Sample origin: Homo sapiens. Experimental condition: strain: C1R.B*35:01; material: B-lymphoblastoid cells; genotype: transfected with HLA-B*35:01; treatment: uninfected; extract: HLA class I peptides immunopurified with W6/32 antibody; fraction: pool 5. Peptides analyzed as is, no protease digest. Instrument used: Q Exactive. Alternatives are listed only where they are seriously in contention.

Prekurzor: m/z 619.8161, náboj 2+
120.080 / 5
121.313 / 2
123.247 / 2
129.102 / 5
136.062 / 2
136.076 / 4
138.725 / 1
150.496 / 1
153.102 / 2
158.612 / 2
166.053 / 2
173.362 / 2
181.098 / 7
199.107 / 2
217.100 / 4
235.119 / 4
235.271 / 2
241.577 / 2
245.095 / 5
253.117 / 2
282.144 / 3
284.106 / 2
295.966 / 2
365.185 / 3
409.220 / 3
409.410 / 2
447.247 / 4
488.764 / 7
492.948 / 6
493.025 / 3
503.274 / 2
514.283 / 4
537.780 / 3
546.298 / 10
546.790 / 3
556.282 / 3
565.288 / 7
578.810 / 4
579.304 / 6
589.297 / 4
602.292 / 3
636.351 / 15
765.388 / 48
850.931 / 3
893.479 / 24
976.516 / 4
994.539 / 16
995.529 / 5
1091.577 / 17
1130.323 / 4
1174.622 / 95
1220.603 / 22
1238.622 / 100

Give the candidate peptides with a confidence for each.
M(ox)PTKENLRSF
Confidence: almost certain, 99%

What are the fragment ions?
120.080 → immonium F
181.098 → b2-CH4SO+
217.100 → a2+
245.095 → b2+
253.117 → y2+
282.144 → b3-CH4SO+
409.220 → y3+
447.247 → y7++
488.764 → y8-H2O++
537.780 → y9-NH3++
546.298 → y9++
636.351 → y5+
765.388 → y6+
893.479 → y7+
976.516 → y8-H2O+
994.539 → y8+
1091.577 → y9+
1238.622 → precursor+